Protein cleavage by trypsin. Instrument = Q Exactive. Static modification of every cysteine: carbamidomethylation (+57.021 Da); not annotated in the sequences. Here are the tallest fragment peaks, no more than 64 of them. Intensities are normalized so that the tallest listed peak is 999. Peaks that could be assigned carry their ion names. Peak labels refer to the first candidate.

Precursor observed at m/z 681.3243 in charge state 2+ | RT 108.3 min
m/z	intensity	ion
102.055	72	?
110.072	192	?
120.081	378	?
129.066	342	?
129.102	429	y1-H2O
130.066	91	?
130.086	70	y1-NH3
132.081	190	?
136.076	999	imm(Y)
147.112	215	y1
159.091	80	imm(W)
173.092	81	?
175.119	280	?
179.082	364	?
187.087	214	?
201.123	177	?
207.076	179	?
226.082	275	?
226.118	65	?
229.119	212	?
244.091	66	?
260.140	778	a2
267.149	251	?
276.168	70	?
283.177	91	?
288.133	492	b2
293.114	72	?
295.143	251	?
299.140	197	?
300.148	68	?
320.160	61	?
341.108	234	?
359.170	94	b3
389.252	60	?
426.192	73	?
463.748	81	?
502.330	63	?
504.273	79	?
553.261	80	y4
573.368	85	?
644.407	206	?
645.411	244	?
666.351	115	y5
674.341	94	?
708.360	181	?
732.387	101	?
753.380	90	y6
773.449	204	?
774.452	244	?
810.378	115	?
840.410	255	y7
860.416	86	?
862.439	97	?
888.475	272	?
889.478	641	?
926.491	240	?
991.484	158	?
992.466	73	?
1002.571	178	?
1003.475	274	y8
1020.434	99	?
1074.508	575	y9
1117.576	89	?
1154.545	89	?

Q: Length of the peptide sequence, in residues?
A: It has 11 residues.

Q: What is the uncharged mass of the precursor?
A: The neutral mass is 1360.634 Da, from (m/z − 1.00728) × 2.

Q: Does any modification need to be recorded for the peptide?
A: No modifications to list.

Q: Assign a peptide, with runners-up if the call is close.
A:
1. TWAYSSLDQYK - 0.99

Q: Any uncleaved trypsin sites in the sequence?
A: No missed cleavages.

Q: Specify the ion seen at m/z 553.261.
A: m/z 553.261 is due to y4, that is, the last 4 residues (DQYK), charge 1+.